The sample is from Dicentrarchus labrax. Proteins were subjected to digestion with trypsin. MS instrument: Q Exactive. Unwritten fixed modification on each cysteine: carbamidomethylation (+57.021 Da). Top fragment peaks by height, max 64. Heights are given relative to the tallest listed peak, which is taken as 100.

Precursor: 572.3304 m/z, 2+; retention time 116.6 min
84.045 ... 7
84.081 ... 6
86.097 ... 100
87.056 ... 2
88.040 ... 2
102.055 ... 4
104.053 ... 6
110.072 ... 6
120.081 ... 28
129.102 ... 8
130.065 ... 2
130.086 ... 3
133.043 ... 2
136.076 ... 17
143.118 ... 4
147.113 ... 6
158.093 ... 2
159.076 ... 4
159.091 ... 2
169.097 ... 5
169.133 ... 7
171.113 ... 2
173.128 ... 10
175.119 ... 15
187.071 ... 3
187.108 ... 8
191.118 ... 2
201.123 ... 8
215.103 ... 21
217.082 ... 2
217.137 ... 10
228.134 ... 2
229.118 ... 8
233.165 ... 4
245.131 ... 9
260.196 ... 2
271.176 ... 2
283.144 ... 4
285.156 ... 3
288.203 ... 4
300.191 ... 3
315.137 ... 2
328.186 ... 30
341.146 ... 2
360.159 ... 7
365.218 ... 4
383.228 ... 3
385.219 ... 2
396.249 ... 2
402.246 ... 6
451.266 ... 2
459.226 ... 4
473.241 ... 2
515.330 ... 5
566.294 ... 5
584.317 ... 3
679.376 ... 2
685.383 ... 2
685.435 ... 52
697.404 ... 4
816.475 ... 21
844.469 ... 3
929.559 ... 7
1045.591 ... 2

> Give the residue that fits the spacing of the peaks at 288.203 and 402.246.
It works out to 114.043, which fits asparagine (N) (residue mass 114.043).

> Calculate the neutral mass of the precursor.
The calculation (m/z − 1.00728) × 2 returns 1142.646 Da.

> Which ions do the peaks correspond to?
| m/z | ion |
|---|---|
| 175.12 | y1 |
| 288.20 | y2 |
| 402.25 | y3 |
| 515.33 | y4 |
| 685.44 | y6 |
| 816.48 | y7 |
| 929.56 | y8 |
| 215.10 | b2 |
| 328.19 | b3 |
| 459.23 | b4 |
| 158.09 | y1-NH3 |
| 271.18 | y2-NH3 |
| 385.22 | y3-NH3 |
| 187.11 | a2 |
| 300.19 | a3 |
| 143.12 | int. LG-CO |
| 171.11 | int. LG |
| 201.12 | int. DL-CO |
| 217.14 | int. LM-CO |
| 228.13 | int. IN |
| 229.12 | int. DL |
| 245.13 | int. LM |
| 285.16 | int. GIN |
| 360.16 | int. DLM |
| 473.24 | int. DLML |
| 86.10 | imm(L/I) |
| 87.06 | imm(N) |
| 88.04 | imm(D) |
| 104.05 | imm(M) |

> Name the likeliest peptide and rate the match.
VDLMLGINLR (confidence 0.99)

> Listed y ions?
y1, y2, y3, y4, y6, y7 and y8.

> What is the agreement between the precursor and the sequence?
Compared with the calculated m/z (572.3314), the error amounts to -1.7 ppm.

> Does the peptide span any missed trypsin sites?
No missed sites.

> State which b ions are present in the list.
b2, b3 and b4.